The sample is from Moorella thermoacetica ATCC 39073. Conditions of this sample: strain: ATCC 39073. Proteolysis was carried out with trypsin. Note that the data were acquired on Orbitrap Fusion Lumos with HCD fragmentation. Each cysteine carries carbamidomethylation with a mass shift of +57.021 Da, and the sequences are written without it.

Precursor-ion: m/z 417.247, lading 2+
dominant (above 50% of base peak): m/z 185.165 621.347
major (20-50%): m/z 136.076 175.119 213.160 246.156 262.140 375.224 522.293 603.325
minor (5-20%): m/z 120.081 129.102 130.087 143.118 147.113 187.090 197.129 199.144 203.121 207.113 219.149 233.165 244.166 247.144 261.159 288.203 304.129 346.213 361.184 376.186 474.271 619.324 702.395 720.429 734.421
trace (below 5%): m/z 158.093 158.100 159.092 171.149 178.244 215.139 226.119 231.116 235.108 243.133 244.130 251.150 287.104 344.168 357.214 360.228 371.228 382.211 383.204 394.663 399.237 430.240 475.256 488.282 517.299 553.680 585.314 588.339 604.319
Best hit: VIFLDAR
How sure: 99%
Calculated monoisotopic mass: 832.4807 Da | Backbone bonds with an ion: 6 of 6 | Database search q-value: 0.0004 | Order not shown by the fragments: none
Marked peaks: 120.081 = imm(F) | 158.093 = y1-NH3 | 175.119 = y1 | 185.165 = a2 | 213.160 = b2 | 233.165 = internal IF-CO | 246.156 = y2 | 261.159 = internal IF | 360.228 = b3 | 361.184 = y3 | 376.186 = internal FLD | 474.271 = y4 | 588.339 = b5 | 603.325 = y5-H2O | 734.421 = y6